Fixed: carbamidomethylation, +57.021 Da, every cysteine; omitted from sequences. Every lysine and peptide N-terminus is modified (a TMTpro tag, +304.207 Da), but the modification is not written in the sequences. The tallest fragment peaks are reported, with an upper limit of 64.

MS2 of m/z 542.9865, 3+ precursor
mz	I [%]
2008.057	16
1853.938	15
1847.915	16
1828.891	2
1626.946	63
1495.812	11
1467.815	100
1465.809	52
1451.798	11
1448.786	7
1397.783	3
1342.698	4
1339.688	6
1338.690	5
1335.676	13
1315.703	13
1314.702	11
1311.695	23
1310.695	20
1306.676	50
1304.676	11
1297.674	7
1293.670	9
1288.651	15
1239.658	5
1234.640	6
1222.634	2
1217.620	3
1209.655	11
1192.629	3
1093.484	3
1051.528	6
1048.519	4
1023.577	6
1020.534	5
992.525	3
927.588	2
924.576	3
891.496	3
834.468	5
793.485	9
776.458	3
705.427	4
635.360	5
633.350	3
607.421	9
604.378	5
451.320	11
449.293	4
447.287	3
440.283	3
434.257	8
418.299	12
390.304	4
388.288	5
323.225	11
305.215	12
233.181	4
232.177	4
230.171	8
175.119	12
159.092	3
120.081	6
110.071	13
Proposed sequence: LWTEGEKR
Confidence in the match: strong
Modified residues: only the fixed ones
Calculated mass: 1625.9386 Da
Intensity explained: 24%
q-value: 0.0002
Taxon: Rattus norvegicus
Observed mass: 1625.938 Da
Order not fixed by the main ion series: none
Ion assignments: 159.092 imm W, 175.119 y1, 305.215 cleaved tag, 390.304 a1, 418.299 b1, 604.378 b2, 607.421 y2, 705.427 b3, 776.458 y4-NH3, 793.485 y4, 834.468 b4, 891.496 b5, 1020.534 b6, 1023.577 y6, 1192.629 y7-NH3, 1209.655 y7, 1626.946 precursor

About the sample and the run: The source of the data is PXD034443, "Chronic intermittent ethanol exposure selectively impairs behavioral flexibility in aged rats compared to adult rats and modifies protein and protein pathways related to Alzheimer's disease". The sample comes from Rattus norvegicus. The proteins were cleaved with trypsin. Mass spectrometer: Q Exactive HF.